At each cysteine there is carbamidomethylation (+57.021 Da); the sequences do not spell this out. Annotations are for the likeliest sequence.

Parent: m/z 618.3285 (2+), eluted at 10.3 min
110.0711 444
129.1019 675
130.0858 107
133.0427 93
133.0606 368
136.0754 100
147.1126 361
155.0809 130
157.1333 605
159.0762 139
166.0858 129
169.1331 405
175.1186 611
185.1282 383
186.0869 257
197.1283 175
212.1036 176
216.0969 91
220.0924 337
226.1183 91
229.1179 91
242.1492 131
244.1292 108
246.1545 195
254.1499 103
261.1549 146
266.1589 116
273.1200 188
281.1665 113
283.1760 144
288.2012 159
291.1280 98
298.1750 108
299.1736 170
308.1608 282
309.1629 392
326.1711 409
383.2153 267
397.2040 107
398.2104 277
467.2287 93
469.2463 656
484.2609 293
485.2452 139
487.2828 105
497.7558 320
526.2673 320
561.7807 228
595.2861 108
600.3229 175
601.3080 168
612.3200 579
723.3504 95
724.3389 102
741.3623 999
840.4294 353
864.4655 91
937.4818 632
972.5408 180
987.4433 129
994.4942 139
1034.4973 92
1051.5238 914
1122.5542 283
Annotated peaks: 175.1186 y1; 246.1545 y2; 383.2153 y3; 484.2609 y4; 612.3200 y5; 741.3623 y6; 840.4294 y7; 937.4818 y8; 469.2463 y8 2+; 497.7558 y9 2+; 1051.5238 y10; 526.2673 y10 2+; 1122.5542 y11; 561.7807 y11 2+; 185.1282 b2; 242.1492 b3; 299.1736 b4; 723.3504 y6-H2O; 724.3389 y6-NH3; 1034.4973 y10-NH3; 157.1333 a2; 155.0809 internal-GP; 169.1331 internal-PV-CO; 186.0869 internal-AGG; 197.1283 internal-PV; 212.1036 internal-GGP; 229.1179 internal-VE; 254.1499 internal-GPV; 308.1608 internal-PVE-H2O; 326.1711 internal-PVE; 110.0711 imm. H
Hits: {"LAGGPVEQTHAR": "almost certain"}
Mods: none
Chemical formula: C52H86N18O17
Intensity explained: 65%
Cleavages seen: 11 of 11
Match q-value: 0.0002
Residues the ladder does not order: none

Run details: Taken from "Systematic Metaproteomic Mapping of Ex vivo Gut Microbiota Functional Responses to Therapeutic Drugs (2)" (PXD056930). Sample conditions: organism: human gut metagenome; material: feces (ex vivo cultured gut microbiota). The peptides come from proteins digested with trypsin. For these measurements the instrument was Orbitrap Exploris 480 and fragmentation was done by HCD.